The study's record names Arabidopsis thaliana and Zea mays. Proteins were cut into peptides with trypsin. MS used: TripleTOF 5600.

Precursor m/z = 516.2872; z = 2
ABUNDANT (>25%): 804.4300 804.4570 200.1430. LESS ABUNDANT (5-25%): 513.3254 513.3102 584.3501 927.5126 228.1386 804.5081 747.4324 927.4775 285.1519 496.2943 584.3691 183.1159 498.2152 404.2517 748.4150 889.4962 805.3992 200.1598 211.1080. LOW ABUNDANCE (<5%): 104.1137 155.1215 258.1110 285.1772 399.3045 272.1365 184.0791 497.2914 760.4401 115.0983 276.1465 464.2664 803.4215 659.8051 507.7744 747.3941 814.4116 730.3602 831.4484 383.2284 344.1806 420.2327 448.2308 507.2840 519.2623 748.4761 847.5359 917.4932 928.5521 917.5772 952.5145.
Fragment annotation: 513.3102 [y4], 584.3501 [y5], 747.4324 [y6], 804.4300 [y7], 917.4932 [y8], 228.1386 [b2], 285.1519 [b3], 448.2308 [b4], 519.2623 [b5], 496.2943 [y4-NH3], 730.3602 [y6-NH3], 211.1080 [b2-NH3], 200.1430 [a2], 507.2840 [prec-H2O++], 507.7744 [prec-NH3++], 497.2914 [y4-NH3 iso1]
Leading candidate: NLGYAPQLR
How sure: firm, 99%
Calculated mass: 1030.5560 Da; Matched intensity: 50%; Cleavages seen: 5 of 8; Order not fixed by the main ion series: P6-R9